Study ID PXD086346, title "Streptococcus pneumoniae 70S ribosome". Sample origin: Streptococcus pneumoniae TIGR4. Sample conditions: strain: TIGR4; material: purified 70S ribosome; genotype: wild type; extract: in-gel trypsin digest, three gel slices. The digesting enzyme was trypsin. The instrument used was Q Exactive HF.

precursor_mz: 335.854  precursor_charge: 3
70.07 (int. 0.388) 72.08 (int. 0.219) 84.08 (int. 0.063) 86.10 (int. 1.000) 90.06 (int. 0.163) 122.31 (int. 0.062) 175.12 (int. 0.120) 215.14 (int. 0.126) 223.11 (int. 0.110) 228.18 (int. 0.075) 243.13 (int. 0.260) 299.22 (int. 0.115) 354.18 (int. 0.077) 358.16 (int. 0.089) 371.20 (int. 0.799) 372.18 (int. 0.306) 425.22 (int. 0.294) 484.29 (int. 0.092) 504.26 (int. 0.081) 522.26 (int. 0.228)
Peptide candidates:
1. RVDIPSYR (99%)
Modified residues: none | Matched intensity: 71% | Protein match: Small ribosomal subunit protein uS4 (rpsD, P66565) | Protein positions: 126-133 | Observed mass: 1004.540 Da
Labelled peaks: y1+ (175.12); y3+ (425.22); y4+ (522.26); b3+ (371.20); b4+ (484.29); y4-H2O+ (504.26); b3-NH3+ (354.18); Imm-P (70.07); Imm-V (72.08); Imm-L/I (86.10)